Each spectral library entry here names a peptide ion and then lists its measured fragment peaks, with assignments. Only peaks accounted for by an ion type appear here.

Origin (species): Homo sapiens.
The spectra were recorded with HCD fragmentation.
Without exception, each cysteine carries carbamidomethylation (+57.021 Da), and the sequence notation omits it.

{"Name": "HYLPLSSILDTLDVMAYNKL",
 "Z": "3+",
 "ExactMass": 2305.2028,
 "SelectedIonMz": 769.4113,
 "peaks": [[110.072, 229, "immonium H"], [132.102, 100, "y1"], [136.076, 494, "immonium Y"], [173.129, 169, "internal LS-CO"], [187.145, 201, "internal TL-CO"], [201.124, 167, "internal LS"], [203.085, 98, "internal MA"], [207.113, 189, "internal AY-CO"], [215.140, 119, "internal TL"], [217.083, 229, "internal DT"], [229.119, 191, "internal LD"], [235.109, 100, "internal AY"], [243.146, 408, "internal NK"], [243.171, 102, "y2-NH3"], [256.136, 155, "b4 2+"], [260.198, 506, "y2"], [273.136, 116, "a2"], [278.114, 177, "internal YN"], [301.130, 614, "b2"], [312.157, 365, "internal LDT-H2O"], [312.680, 199, "b5 2+"], [330.168, 334, "internal LDT"], [346.144, 99, "internal DVM"], [357.214, 143, "y3-NH3"], [374.242, 352, "y3"], [390.707, 186, "b7-H2O 2+"], [396.204, 999, "b3-H2O"], [406.209, 126, "internal YNK"], [414.215, 733, "b3"], [417.182, 165, "internal DVMA"], [445.195, 102, "internal DTLD"], [447.249, 145, "b8-H2O 2+"], [511.270, 216, "b4"], [520.280, 109, "y4-NH3"], [537.306, 281, "y4"], [608.347, 332, "y5"], [624.353, 326, "b5"], [693.373, 237, "b6-H2O"], [711.386, 127, "b6"], [739.381, 197, "y6"], [780.407, 842, "b7-H2O"], [798.418, 491, "b7"], [893.491, 250, "b8-H2O"], [911.501, 423, "b8"], [953.479, 121, "y8"], [1024.587, 152, "b9"], [1139.611, 127, "b10"], [1222.651, 116, "b11-H2O"]]}
ID confidence: firm

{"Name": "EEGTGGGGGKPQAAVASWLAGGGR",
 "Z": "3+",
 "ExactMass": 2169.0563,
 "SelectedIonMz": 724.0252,
 "peaks": [[131.082, 123, "internal GT-CO"], [159.078, 62, "internal GT"], [159.092, 295, "immonium W"], [175.118, 91, "y1"], [186.123, 95, "internal GK"], [226.117, 87, "internal PQ"], [231.098, 301, "a2"], [241.082, 372, "b2-H2O"], [259.092, 113, "b2"], [297.156, 138, "internal PQA"], [346.183, 495, "y4"], [368.195, 77, "internal PQAA"], [417.221, 628, "y5"], [530.304, 609, "y6"], [554.757, 156, "b13-H2O 2+"], [599.279, 105, "b14 2+"], [716.379, 471, "y7"], [803.418, 624, "y8"], [820.432, 317, "y18 2+"], [848.950, 437, "y19 2+"], [874.458, 770, "y9"], [877.462, 999, "y20 2+"], [927.977, 129, "y21 2+"], [956.495, 546, "y22 2+"], [973.518, 307, "y10"], [1044.549, 276, "y11"], [1115.587, 145, "y12"], [1340.698, 600, "y14"]]}
ID confidence: firm

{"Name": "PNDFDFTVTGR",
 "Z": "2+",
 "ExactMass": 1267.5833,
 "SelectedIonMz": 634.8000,
 "peaks": [[120.081, 488, "immonium F"], [175.119, 314, "y1"], [184.108, 240, "a2"], [212.103, 440, "b2"], [232.140, 96, "y2"], [310.104, 182, "b3-NH3"], [316.161, 184, "y3-NH3"], [327.130, 635, "b3"], [333.188, 313, "y3"], [432.255, 242, "y4"], [533.304, 499, "y5"], [572.200, 128, "b5-NH3"], [589.225, 135, "b5"], [680.372, 999, "y6"], [795.399, 839, "y7"], [942.466, 526, "y8"]]}
ID confidence: firm

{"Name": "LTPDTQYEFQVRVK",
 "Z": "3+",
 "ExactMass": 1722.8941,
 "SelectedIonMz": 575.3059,
 "peaks": [[101.071, 259, "immonium Q"], [102.055, 220, "immonium E"], [120.081, 702, "immonium F"], [129.103, 251, "y1-H2O"], [130.087, 84, "y1-NH3"], [136.076, 610, "immonium Y"], [147.113, 126, "y1"], [185.092, 392, "internal PD-CO"], [187.144, 999, "a2"], [189.087, 95, "internal DT-CO"], [199.072, 89, "internal DT-H2O"], [213.087, 681, "internal PD"], [215.139, 508, "b2"], [217.082, 110, "internal DT"], [230.114, 226, "internal TQ"], [276.134, 83, "internal FQ"], [293.113, 84, "internal YE"], [296.125, 201, "internal TPD-H2O"], [314.135, 340, "internal TPD"], [388.743, 128, "y6 2+"], [402.283, 244, "y3"], [442.194, 370, "internal PDTQ"], [484.324, 76, "y4-NH3"], [501.351, 385, "y4"], [503.928, 90, "y12 3+"], [605.258, 139, "internal PDTQY"], [612.382, 136, "y5-NH3"], [629.410, 446, "y5"], [649.347, 107, "y10 2+"], [649.851, 116, "y10 2+ 13C"], [706.863, 119, "y11 2+"], [755.388, 156, "y12 2+"], [759.457, 77, "y6-NH3"], [776.479, 736, "y6"], [887.512, 92, "y7-H2O"], [905.521, 539, "y7"], [1051.559, 79, "y8-NH3"], [1068.586, 691, "y8"], [1179.621, 87, "y9-NH3"], [1196.644, 153, "y9"], [1297.695, 139, "y10"], [1412.720, 134, "y11"]]}
ID confidence: firm

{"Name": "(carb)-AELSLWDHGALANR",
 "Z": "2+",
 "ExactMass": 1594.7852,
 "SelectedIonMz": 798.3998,
 "peaks": [[159.092, 96, "immonium W"], [173.129, 37, "internal LS-CO"], [175.119, 145, "y1"], [201.124, 99, "internal LS"], [244.093, 637, "b2"], [272.135, 46, "y2-NH3"], [289.162, 61, "y2"], [312.156, 172, "internal ELS-H2O"], [329.182, 89, "a3"], [330.167, 48, "internal ELS"], [343.172, 31, "y3-NH3"], [357.177, 366, "b3"], [360.199, 121, "y3"], [369.704, 154, "y7 2+"], [381.151, 41, "internal DHGA"], [415.197, 32, "internal LWD"], [426.198, 529, "b4-H2O"], [427.218, 38, "y8 2+"], [444.209, 197, "b4"], [473.284, 104, "y4"], [511.743, 71, "y9-NH3 2+"], [520.257, 154, "y9 2+"], [539.282, 78, "b5-H2O"], [544.320, 128, "y5"], [576.799, 96, "y10 2+"], [601.342, 489, "y6"], [620.315, 116, "y11 2+"], [676.859, 118, "y12 2+"], [721.373, 78, "y7-NH3"], [738.401, 999, "y7"], [835.418, 33, "y8-H2O"], [836.398, 58, "y8-NH3"], [853.428, 550, "y8"], [1021.493, 41, "y9-H2O"], [1022.483, 47, "y9-NH3"], [1039.508, 644, "y9"], [1152.590, 195, "y10"], [1221.609, 52, "y11-H2O"], [1222.601, 53, "y11-NH3"], [1239.624, 390, "y11"], [1352.708, 60, "y12"]]}
ID confidence: firm

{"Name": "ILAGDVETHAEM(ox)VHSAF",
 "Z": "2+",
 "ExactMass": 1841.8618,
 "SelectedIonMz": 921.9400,
 "peaks": [[110.072, 110, "immonium H"], [199.181, 174, "a2"], [225.099, 29, "internal HS"], [227.176, 190, "b2"], [452.251, 53, "b5-H2O"], [461.215, 375, "y4"], [470.262, 98, "b5"], [541.335, 50, "a6"], [560.284, 76, "y5"], [569.331, 76, "b6"], [642.300, 54, "b12 2+"], [687.309, 90, "y12 2+"], [698.372, 88, "b7"], [707.321, 83, "y6"], [760.366, 594, "b14 2+"], [773.339, 121, "y14 2+"], [776.857, 59, "y15-CH4SO 2+"], [777.357, 70, "y15-CH4SO 2+ 13C"], [794.876, 129, "b15-H2O 2+"], [799.418, 59, "b8"], [799.849, 58, "y15-H2O 2+"], [803.883, 544, "b15 2+"], [808.855, 437, "y15 2+"], [830.397, 348, "b16-H2O 2+"], [830.895, 442, "b16-H2O 2+ 13C"], [836.363, 87, "y7"], [839.400, 679, "b16 2+"], [865.391, 86, "y16 2+"], [889.941, 755, "parent-CH4SO 2+"], [890.443, 999, "parent-CH4SO 2+ 13C"], [907.404, 131, "y8"], [912.937, 648, "parent-H2O 2+"], [936.488, 103, "b9"], [1007.512, 53, "b10"], [1044.458, 150, "y9"], [1136.567, 90, "b11"], [1145.510, 144, "y10"], [1274.547, 145, "y11"], [1283.605, 93, "b12"], [1373.633, 77, "y12"], [1382.674, 292, "b13"], [1616.711, 89, "y15"]]}
ID confidence: firm